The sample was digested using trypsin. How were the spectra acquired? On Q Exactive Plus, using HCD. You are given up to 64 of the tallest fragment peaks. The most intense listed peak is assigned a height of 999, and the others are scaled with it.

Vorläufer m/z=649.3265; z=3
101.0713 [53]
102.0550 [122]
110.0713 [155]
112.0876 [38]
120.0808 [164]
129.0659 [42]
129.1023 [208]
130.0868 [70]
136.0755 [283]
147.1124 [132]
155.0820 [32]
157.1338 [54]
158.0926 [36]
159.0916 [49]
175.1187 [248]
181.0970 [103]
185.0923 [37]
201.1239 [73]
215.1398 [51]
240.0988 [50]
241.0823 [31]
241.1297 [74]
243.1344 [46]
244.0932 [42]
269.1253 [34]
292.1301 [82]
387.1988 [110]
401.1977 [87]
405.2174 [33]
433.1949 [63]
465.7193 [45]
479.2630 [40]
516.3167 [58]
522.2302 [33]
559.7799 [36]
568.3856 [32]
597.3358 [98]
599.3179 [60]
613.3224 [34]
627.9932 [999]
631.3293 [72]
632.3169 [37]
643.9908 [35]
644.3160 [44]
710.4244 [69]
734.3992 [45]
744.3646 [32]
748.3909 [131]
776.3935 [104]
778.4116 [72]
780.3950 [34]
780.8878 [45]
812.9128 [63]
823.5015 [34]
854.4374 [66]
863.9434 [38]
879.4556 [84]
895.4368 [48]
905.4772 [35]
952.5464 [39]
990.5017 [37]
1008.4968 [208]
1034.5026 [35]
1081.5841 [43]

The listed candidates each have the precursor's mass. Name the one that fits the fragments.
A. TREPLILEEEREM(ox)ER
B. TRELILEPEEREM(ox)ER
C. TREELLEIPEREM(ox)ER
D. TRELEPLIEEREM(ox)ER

Choose A, TREPLILEEEREM(ox)ER.

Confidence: 99%
Labelled peaks:
- 627.9932: precursor-CH4SO³⁺
- 175.1187: y1
- 748.3909: b12²⁺
- 102.0550: immonium E
- 387.1988: b3
- 597.3358: b5
- 401.1977: y6-CH4SO²⁺
- 241.1297: b2-NH3
- 710.4244: b6
- 433.1949: y6²⁺
- 1081.5841: b9
- 952.5464: b8
- 112.0876: immonium R-NH3
- 158.0926: y1-NH3
- 780.3950: y12²⁺
- 823.5015: b7